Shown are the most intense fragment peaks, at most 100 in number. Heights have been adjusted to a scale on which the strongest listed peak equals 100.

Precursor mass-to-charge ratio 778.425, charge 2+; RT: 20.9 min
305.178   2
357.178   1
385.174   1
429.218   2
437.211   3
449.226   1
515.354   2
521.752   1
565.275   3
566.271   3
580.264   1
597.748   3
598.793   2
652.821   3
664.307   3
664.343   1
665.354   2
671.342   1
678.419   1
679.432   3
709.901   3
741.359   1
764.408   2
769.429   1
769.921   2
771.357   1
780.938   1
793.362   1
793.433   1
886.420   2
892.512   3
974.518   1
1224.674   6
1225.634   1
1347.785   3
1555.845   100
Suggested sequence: HAIDQVVDYALALK - highly likely, 90%
Matched intensity: 71% | Cleavages seen: 8 of 13 | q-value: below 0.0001 | Source protein: Schlafen group 3-like DNA/RNA helicase domain-containing protein (Amuc_1858, B2UN61) | Protein positions: 99-112 | Order not shown by the fragments: A2-D4, A10-L11, A12-K14
Peak identities: 437.211 is b4; 515.354 is y5; 565.275 is b5; 664.343 is b6; 678.419 is y6; 709.901 is y13++; 769.429 is p-H2O++; 769.921 is p-NH3++; 793.433 is y7; 892.512 is y8; 1225.634 is b11; 1555.845 is p

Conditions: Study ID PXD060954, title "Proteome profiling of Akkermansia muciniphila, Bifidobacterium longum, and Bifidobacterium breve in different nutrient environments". The sample originates from Akkermansia muciniphila ATCC BAA-835. Experimental condition: strain: ATCC BAA-835; treatment: monoculture; medium: BHI base medium; material: cell pellet; time: 24 h. Protein digestion was performed with trypsin. Source instrument: timsTOF Pro.